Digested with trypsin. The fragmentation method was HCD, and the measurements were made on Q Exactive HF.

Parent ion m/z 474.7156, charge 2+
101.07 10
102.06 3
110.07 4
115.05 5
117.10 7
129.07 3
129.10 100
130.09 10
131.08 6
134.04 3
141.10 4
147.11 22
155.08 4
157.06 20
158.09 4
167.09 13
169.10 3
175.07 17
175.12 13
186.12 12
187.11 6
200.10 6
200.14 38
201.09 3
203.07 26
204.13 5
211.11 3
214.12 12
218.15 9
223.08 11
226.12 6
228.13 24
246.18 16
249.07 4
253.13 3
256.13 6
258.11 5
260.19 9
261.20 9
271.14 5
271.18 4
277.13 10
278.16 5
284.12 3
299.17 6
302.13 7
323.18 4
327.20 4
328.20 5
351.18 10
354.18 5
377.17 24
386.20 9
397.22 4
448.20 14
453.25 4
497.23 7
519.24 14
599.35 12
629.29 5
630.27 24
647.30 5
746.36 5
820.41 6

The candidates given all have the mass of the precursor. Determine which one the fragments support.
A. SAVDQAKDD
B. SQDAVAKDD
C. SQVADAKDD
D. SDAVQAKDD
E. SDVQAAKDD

E (SDVQAAKDD). Matched b and y ions by option: 4 for A, 4 for B, 5 for C, 6 for D and 9 for E.

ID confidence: firm
Peaks accounted for:
y(1)	134.04
y(2)	249.07
y(3)	377.17
y(4)	448.20
y(5)	519.24
y(6)	647.30
y(7)	746.36
b(2)	203.07
b(3)	302.13
y(6)-H2O	629.29
y(6)-NH3	630.27
b(3)-H2O	284.12
a(2)	175.07
QAA internal	271.14
AAK internal	271.18
VQA internal	299.17
AAKD internal	386.20
immonium Q	101.07